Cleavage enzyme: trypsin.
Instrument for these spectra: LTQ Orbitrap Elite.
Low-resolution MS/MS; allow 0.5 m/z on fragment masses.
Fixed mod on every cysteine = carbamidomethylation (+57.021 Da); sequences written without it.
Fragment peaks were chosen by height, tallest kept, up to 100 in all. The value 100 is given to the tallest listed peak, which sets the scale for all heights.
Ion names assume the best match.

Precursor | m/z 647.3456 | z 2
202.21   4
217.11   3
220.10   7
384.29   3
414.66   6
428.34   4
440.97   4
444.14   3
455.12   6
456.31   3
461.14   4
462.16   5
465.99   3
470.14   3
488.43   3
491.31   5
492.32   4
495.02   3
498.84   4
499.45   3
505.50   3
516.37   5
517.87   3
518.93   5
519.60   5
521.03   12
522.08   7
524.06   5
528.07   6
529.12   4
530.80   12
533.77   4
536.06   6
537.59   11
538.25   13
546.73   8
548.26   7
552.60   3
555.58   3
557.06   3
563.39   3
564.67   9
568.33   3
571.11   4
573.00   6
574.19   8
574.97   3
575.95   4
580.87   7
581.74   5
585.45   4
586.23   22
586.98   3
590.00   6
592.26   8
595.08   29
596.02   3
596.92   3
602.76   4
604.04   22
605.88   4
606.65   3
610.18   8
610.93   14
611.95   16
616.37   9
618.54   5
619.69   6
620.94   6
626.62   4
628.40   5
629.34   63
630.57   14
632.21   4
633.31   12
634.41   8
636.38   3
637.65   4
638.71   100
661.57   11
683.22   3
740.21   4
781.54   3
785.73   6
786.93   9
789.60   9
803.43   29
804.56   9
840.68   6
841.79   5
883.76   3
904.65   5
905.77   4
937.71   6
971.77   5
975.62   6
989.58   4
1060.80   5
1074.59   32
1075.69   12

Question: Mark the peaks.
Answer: 220.10 -> y(2), 633.31 -> y(6), 803.43 -> y(8), 491.31 -> b(5), 548.26 -> b(6), 789.60 -> b(8), 975.62 -> b(10), 1074.59 -> b(11), 595.08 -> b(12)^2+, 616.37 -> y(6)-NH3, 217.11 -> b(2)-H2O, 638.71 -> precursor-H2O^2+, 804.56 -> y(8) isotope, 1075.69 -> b(11) isotope

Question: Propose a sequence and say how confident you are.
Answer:
#1 FSAGKGLKDAVNS (confidence 0.98)

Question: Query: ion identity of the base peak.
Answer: What appears at m/z 638.71 is precursor-H2O^2+, namely the whole peptide after loss of water.

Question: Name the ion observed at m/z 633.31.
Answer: m/z 633.31 is y(6): the last 6 residues (KDAVNS), charge 1+.

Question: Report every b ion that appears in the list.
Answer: b5, b6, b8, b10, b11 and b12.

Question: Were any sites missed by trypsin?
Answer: 2, located after K5 and K8.